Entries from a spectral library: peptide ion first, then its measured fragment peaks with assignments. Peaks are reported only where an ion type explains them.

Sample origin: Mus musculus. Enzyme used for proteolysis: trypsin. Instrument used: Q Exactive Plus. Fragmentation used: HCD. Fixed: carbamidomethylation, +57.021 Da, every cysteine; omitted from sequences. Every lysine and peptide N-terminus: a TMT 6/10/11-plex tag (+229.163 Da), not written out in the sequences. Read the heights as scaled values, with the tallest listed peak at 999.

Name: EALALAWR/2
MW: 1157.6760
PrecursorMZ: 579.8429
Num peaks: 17
112.087 129 immonium R-NH3
158.092 205 y1-NH3
159.091 651 immonium W
175.118 999 y1
185.128 84 AL internal
230.169 847 intact tag
331.217 144 a1
344.171 234 y2-NH3
359.212 236 b1
361.197 78 y2
415.207 94 y3-NH3
430.248 197 b2
543.332 332 b3
614.369 710 b4
727.453 368 b5
798.489 320 b6
800.472 170 y7
Posterior probability: 0.99

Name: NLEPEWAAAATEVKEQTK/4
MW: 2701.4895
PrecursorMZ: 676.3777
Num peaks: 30
102.055 42 immonium E
143.081 61 AA internal
159.091 999 immonium W
199.107 67 EP-CO internal
227.102 112 EP internal
230.169 385 intact tag
258.122 48 WA internal
344.211 86 b1
376.274 234 y1
413.180 71 PEW internal
457.295 112 b2
477.321 131 y2
546.342 112 y5 2+
558.343 50 a3
586.337 560 b3
595.876 183 y6 2+
605.379 66 y3
660.398 84 y7 2+
710.920 212 y8 2+
734.422 68 y4
737.432 57 y9-H2O 2+
746.438 204 y9 2+
772.952 50 y10-H2O 2+
781.956 168 y10 2+
784.436 54 a5
808.471 44 y11-H2O 2+
812.430 585 b5
817.475 180 y11 2+
852.994 82 y12 2+
998.508 56 b6
Posterior probability: 0.99

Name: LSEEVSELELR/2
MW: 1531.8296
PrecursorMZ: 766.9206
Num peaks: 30
102.055 87 immonium E
158.092 174 y1-NH3
175.119 662 y1
217.081 133 SE internal
230.170 999 intact tag
243.133 128 EL internal
271.176 169 y2-NH3
288.202 847 y2
315.259 272 a1
343.253 360 b1
346.124 74 SEE internal
430.285 87 b2
530.329 219 y4
559.327 188 b3
660.374 81 a4
688.369 397 b4
746.403 81 y6
757.913 86 precursor-H2O 2+
758.415 90 precursor-H2O 2+ M+1
787.439 207 b5
845.468 140 y7
856.456 90 b6-H2O
874.472 119 b6
974.511 95 y8
975.516 116 a7
985.496 70 b7-H2O
1003.511 344 b7
1116.595 140 b8
1190.587 335 y10
1245.639 205 b9
Posterior probability: 0.99

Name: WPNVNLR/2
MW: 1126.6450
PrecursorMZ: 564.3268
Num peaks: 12
158.092 99 y1-NH3
175.118 411 y1
230.169 999 intact tag
311.170 64 PNV internal
385.219 54 y3-NH3
388.253 130 a1
416.247 225 b1
425.212 55 PNVN internal
627.342 140 b3
695.378 65 y6-NH3
712.406 321 y6
840.450 72 b5
Posterior probability: 0.98

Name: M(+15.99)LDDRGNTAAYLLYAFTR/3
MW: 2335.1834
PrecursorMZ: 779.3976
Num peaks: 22
112.087 53 immonium R-NH3
120.081 194 immonium F
136.075 403 immonium Y
158.092 81 y1-NH3
175.119 272 y1
230.170 299 intact tag
259.139 100 y2-NH3
406.207 53 y3-NH3
494.271 69 y4
541.317 259 b3-CH4SO
656.344 72 b4-CH4SO
657.334 110 y5
727.347 51 b11 2+
758.066 395 precursor-CH4SO 3+
758.400 999 precursor-CH4SO 3+ M+1
770.416 109 y6
808.931 168 y14 2+
866.441 179 y15 2+
866.942 237 y15 2+ M+1
883.500 70 y7
1046.564 69 y8
1117.598 70 y9
Posterior probability: 0.99